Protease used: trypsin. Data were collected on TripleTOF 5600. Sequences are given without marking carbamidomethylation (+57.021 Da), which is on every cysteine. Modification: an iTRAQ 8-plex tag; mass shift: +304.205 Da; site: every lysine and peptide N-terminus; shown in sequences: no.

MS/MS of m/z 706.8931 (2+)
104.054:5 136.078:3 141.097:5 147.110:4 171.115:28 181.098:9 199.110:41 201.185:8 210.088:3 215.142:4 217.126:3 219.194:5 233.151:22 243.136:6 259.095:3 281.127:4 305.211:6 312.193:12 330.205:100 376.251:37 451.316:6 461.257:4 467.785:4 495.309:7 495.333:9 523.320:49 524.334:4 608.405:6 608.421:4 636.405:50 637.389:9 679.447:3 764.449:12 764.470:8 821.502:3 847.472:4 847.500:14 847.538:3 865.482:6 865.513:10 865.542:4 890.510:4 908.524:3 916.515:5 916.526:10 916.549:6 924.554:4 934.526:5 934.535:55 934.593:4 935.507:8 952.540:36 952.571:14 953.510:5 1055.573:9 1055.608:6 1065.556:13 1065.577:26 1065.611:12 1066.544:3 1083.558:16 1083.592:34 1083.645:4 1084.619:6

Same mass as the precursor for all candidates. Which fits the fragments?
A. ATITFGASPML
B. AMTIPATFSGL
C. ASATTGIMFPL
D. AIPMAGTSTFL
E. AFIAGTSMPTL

AFIAGTSMPTL, candidate E. Matched ions (b and y): 1 for A, 1 for B, 1 for C, 1 for D and 9 for E.

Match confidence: 99%
Fragment annotation: y3+ (330.205), b3+ (636.405), b2+ (523.320), PT internal (199.110), b1+ (376.251), b7+ (952.540), b8+ (1083.592), PT-CO internal (171.115), b8-H2O+ (1065.577), y2+ (233.151), b6-H2O+ (847.500), y3-H2O+ (312.193), b6+ (865.513), PT-H2O internal (181.098), a2+ (495.333), b5+ (764.470), a3+ (608.405), b7-H2O+ (934.526), immonium M (104.054), y2-H2O+ (215.142), a7+ (924.554)